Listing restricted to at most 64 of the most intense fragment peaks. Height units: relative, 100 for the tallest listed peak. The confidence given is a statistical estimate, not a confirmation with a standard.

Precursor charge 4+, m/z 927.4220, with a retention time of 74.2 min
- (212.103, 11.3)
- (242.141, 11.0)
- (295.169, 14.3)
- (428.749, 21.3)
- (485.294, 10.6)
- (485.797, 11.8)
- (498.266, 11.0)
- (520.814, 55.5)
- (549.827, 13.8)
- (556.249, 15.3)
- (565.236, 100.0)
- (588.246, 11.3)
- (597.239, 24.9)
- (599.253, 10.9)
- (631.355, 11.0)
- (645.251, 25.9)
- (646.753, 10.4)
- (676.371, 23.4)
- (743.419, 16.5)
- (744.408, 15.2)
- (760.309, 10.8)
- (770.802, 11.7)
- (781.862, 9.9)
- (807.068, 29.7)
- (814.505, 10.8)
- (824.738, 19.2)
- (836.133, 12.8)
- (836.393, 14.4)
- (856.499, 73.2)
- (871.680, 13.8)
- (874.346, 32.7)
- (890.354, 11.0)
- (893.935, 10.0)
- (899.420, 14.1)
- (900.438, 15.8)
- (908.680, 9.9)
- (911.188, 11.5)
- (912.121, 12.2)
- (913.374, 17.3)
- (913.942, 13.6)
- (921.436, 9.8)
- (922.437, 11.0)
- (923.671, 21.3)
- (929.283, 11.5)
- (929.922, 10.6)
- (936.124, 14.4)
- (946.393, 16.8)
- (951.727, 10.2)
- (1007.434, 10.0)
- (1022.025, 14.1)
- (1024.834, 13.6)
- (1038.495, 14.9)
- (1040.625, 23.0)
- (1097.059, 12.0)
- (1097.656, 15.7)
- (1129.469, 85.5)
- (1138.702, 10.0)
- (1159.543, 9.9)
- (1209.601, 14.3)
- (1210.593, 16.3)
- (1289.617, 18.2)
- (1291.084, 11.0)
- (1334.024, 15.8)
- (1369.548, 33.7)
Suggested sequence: RPYGVGLLIAGYDDM(ox)GPHIFQTC(cam)PSANYFDC(cam)R (probable)
Formula: C164H240N44O49S3 | Theoretical neutral mass: 3705.6803 Da | Matched intensity: 51% | Source protein: Proteasome subunit alpha type-1 (PSMA1, P25786) | Stretches of unproven order: R1-L7, Y12-T22, P24-S25, F29-R32
What each peak is: 428.749: b8^2; 485.294: b9^2; 485.797: b9^2+i; 520.814: b10^2; 565.236: y9^2; 597.239: y4; 645.251: y10^2; 743.419: b7; 760.309: y5; 856.499: b8; 874.346: y6; 913.374: y23^3; 921.436: b25^3; 1040.625: b10; 1097.656: b11; 1129.469: y9; 1209.601: b22^2; 1289.617: b23^2; 1334.024: y22^2; 1369.548: y23^2

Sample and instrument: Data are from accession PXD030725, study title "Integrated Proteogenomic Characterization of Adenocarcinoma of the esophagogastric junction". organism=Homo sapiens. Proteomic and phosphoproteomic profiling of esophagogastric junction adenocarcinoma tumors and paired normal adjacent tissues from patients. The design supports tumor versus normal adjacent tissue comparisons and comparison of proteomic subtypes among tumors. Experimental condition: material: esophagogastric junction tissue. Proteolysis was carried out with trypsin. Instrument | autoflex.